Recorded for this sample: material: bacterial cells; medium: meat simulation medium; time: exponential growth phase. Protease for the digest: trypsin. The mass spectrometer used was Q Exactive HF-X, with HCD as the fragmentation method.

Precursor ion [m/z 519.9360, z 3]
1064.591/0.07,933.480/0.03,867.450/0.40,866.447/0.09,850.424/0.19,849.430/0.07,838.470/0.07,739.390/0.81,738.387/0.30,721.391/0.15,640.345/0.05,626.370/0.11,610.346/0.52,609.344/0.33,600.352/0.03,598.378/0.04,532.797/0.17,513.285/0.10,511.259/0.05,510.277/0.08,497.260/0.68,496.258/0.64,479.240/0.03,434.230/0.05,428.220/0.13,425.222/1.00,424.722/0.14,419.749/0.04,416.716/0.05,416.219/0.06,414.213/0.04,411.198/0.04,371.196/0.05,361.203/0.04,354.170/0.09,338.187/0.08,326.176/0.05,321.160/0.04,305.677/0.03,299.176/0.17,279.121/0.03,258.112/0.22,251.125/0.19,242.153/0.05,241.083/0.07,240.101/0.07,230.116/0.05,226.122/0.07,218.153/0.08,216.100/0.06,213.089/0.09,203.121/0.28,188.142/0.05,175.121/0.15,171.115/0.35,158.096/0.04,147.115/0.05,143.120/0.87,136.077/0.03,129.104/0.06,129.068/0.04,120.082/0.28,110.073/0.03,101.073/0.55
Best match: FMTNPEHIQIEAK (0.90)
PTMs: none
Error: +13.1 ppm
Cleavages seen: 5 of 12
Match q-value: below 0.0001
Residues the ladder does not order: F1-M2, T3-N4, P5-E6, H7-E11
Assigned peaks: immonium Q 101.073; immonium F 120.082; a2 251.125; y9^2 532.797; y2 218.153; y9 1064.591; y1-18 129.104; y11^2 640.345; y1 147.115; y7^2 419.749; b2 279.121; immonium H 110.073
Apparently also in the isolation window: GLQEIASYR (2+, m/z 518.78): b2 171.115; y1 175.121; b3 299.176; y2 338.187; y3 425.222; b4 428.220; y4 496.258; y5 609.344; y6 738.387; y7 866.447